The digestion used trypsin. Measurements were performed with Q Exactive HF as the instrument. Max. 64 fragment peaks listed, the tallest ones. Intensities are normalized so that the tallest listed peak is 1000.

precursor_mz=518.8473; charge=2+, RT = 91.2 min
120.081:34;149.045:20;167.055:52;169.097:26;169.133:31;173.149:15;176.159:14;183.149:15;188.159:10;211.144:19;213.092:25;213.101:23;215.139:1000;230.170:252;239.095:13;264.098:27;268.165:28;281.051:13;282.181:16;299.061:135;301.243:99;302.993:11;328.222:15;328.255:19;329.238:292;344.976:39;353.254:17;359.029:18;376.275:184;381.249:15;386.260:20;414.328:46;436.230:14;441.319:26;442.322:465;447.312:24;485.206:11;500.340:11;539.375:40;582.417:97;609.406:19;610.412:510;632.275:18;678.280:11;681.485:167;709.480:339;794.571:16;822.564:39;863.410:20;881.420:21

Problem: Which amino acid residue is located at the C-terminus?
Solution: It is valine (V).

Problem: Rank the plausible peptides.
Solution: [+229.1629]-VLPAVLPV (confidence 99%)

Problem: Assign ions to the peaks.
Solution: 169.097 is int PA | 183.149 is int LP-CO | 211.144 is int LP | 215.139 is y2 | 230.170 is cleaved tag | 268.165 is int PAV | 282.181 is int LPA | 301.243 is a1 | 328.222 is y3 | 329.238 is b1 | 381.249 is int LPAV | 414.328 is a2 | 442.322 is b2 | 539.375 is b3 | 582.417 is a4 | 610.412 is b4 | 681.485 is a5 | 709.480 is b5 | 794.571 is a6 | 822.564 is b6

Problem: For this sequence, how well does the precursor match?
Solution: A theoretical m/z of 518.8520 puts the error at -9.1 ppm.

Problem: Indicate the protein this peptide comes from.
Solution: Fumarylacetoacetase (FAH, A0A9L0TTK0), residues 412 to 419.